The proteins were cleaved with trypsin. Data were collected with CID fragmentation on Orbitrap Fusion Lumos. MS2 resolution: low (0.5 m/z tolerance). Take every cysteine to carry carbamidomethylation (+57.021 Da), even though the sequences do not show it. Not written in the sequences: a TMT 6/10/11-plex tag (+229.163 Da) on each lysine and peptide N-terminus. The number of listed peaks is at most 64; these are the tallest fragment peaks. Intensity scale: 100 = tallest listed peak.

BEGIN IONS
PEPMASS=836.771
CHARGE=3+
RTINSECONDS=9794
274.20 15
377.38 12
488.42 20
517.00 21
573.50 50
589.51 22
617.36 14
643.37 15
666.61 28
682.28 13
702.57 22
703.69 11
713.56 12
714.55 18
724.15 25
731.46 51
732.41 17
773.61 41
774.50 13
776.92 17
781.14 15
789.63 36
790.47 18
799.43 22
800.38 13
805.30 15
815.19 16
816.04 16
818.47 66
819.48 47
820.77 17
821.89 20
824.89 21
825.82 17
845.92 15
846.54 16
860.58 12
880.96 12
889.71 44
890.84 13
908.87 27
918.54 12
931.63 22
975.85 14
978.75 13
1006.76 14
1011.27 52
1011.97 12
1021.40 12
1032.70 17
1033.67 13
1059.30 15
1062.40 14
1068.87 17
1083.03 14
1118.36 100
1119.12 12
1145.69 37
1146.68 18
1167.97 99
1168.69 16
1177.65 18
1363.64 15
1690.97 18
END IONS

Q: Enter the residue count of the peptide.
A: 20 amino acid residues.

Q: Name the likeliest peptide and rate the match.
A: FLVLASDGLWDMLSNEDVVR
Certainty: near certain, 99%

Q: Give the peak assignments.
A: y2 (274.20), y4 (488.42), y5 (617.36), y6 (731.46), y7 (818.47), y8 (931.63), y10 (1177.65), y11 (1363.64), y11++ (682.28), y14++ (824.89), b1 (377.38), b4 (702.57), b5 (773.61), b6 (860.58), b8 (1032.70), b8++ (517.00), b9 (1145.69), b9++ (573.50), b10++ (666.61), b11++ (724.15), b12++ (789.63), b13 (1690.97), b13++ (845.92), b14++ (889.71), b16++ (1011.27), b17++ (1068.87), b18++ (1118.36), b19++ (1167.97), y14-H2O++ (816.04), b3 or y10++ (589.51), b4 13C (703.69), y6 13C (732.41), b5 13C (774.50), b8 13C (1033.67), b9 13C (1146.68)

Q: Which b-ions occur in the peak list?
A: b1, b4, b5, b6, b8, b9, b10, b11, b12, b13, b14, b16, b17, b18 and b19.

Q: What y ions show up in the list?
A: y2, y4, y5, y6, y7, y8, y10, y11 and y14.

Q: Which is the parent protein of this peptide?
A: [Pyruvate dehydrogenase [acetyl-transferring]]-phosphatase 2, mitochondrial (PDP2, Q9P2J9), residues 406 to 425.